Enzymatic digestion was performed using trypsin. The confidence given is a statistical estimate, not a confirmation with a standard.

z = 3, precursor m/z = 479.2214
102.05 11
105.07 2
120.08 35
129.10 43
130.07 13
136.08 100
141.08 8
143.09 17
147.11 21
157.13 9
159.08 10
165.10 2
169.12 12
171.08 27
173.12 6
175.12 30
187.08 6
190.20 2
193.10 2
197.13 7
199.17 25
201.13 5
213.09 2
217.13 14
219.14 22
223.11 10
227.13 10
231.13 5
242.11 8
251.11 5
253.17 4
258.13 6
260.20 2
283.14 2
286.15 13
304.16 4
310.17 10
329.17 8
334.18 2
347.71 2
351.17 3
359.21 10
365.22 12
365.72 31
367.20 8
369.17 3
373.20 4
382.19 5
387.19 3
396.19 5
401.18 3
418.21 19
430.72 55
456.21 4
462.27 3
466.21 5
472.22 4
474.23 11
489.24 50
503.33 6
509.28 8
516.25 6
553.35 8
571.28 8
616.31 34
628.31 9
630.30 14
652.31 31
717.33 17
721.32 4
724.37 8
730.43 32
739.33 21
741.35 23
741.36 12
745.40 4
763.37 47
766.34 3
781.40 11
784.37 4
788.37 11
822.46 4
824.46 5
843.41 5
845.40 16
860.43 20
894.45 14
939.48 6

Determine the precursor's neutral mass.
The value is 1434.642 Da, the product of (m/z − 1.00728) and 3.

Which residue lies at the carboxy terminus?
Arginine [R].

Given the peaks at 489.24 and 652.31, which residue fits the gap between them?
A difference of 163.07 is observed; it matches tyrosine (Y), residue mass 163.06.

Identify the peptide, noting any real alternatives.
EKEFYSYANER
Assignment confidence: near certain

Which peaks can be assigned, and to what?
102.05 a1, 120.08 immonium F, 136.08 immonium Y, 175.12 y1, 286.15 y2-H2O, 304.16 y2, 369.17 b3-H2O, 387.19 b3, 401.18 y3-NH3, 418.21 y3, 472.22 y4-NH3, 489.24 y4, 516.25 b4-H2O, 652.31 y5, 721.32 y6-H2O, 739.33 y6, 766.34 b6-H2O, 784.37 b6

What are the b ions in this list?
b3 and b6.

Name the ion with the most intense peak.
The ion immonium Y accounts for m/z 136.08: the immonium ion of tyrosine.